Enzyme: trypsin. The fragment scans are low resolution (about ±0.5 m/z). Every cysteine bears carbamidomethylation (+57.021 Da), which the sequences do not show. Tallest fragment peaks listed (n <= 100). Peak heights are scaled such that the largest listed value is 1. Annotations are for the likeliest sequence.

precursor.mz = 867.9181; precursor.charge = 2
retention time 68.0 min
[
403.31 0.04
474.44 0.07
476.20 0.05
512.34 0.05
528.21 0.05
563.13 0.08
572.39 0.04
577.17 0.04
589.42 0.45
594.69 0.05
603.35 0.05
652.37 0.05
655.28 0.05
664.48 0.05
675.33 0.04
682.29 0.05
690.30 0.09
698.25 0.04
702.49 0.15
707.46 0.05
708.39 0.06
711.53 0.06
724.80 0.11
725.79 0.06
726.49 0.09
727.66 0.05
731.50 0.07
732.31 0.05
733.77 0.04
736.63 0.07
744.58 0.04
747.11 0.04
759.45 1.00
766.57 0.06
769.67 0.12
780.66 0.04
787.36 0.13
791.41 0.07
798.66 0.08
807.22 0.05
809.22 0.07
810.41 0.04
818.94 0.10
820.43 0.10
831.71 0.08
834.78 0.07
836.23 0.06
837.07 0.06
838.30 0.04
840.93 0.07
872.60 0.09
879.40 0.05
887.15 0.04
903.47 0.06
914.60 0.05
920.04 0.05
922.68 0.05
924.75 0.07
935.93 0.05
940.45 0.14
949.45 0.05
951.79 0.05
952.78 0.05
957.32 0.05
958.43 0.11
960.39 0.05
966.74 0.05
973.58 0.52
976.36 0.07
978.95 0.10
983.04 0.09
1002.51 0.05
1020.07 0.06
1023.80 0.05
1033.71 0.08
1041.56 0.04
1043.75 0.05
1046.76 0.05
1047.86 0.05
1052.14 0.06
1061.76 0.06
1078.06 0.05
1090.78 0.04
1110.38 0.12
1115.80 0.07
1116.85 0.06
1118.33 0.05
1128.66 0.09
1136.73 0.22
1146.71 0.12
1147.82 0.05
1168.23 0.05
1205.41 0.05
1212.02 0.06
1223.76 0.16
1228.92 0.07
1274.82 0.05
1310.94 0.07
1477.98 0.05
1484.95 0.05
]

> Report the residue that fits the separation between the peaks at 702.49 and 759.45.
Between the peaks lies a gap of 56.96, matching glycine (G), for which the residue mass is 57.02.

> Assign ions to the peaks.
{"474.44": "y3", "589.42": "y4", "702.49": "y5", "759.45": "y6", "872.60": "y7", "973.58": "y8", "1136.73": "y9", "1223.76": "y10", "512.34": "b5", "1146.71": "b11", "572.39": "y4-17", "958.43": "b9-18", "1128.66": "b11-18", "1147.82": "b11 iso1"}

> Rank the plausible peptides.
#1 SYSSSSYTLGIDLWR	very strong, 99%

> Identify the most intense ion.
Identity of m/z 759.45: y6 - the last 6 residues (GIDLWR), charge 1+.

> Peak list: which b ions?
b5 and b11.

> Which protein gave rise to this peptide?
3',5'-cyclic-AMP phosphodiesterase 4B (Pde4b, P14646, Rattus norvegicus), residues 27 to 41 (not unique: other genes encoding it, 1).